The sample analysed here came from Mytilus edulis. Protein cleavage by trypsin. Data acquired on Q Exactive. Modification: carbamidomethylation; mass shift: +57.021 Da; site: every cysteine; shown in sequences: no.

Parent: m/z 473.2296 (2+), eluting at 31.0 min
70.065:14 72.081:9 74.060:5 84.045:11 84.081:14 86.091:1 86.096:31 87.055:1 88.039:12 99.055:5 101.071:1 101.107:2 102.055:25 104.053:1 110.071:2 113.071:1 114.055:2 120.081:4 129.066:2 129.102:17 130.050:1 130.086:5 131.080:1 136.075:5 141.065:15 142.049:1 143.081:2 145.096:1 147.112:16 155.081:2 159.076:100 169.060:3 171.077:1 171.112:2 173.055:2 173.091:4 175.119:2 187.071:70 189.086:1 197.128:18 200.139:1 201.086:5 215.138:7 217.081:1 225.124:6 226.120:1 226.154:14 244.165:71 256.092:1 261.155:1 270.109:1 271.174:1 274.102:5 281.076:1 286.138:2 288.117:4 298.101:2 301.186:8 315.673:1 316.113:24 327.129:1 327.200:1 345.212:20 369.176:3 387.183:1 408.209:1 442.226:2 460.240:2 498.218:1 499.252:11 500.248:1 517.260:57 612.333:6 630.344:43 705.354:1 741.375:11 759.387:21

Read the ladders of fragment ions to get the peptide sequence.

Precursor m/z = 473.2296, charge = 2+, neutral mass = 944.445 Da.

From the C-terminus, the y series, with water plus one proton (19.018) as its origin:
y1 147.112: +128.094 = K
y2 244.165: +97.053 = P
y3 345.212: +101.047 = T
y4 460.240: +115.028 = D
y5 517.260: +57.020 = G
y6 630.344: +113.084 = L/I
y7 759.387: +129.043 = E
What remains between the final y ion and the whole peptide (MH+)? 186.06 = tentatively W, or A + D, or E + G, order unknown

b-ion ladder, read starting at the N-terminus, from a single proton (1.007):
b? 187.071: +186.064 = tentatively W, or A + D, or E + G, order unknown
b? 316.113: +129.042 = E

Together the steps give <186.064>ELGDTPK, with each open stretch written as its mass. L = Leu or Ile.

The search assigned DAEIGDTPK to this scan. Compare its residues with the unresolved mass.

DA accounts for the 186.064 gap (calc. 186.064).
Calculated mass 944.445 Da; observed 944.445 Da.

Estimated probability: 99%
Ions assigned:
y1	147.11
y2	244.17
y3	345.21
y4	460.24
y5	517.26
y6	630.34
y6 2+	315.67
y7	759.39
b2	187.07
b3	316.11
y1-H2O	129.10
y1-NH3	130.09
y2-H2O	226.15
y3-H2O	327.20
y4-H2O	442.23
y5-H2O	499.25
y6-H2O	612.33
y7-H2O	741.38
b2-H2O	169.06
b3-H2O	298.10
a1	88.04
a2	159.08
a3	288.12
internal IG	171.11
internal GD	173.06
internal AE-CO	173.09
internal DT-CO	189.09
internal AE	201.09
internal DT	217.08
internal GDT-H2O	256.09
internal GDT	274.10
internal IGD	286.14
internal IGDT	387.18
P immonium	70.07
T immonium	74.06
E-H2O immonium	84.05
K-NH3 immonium	84.08
L/I immonium	86.10
K immonium	101.11
E immonium	102.06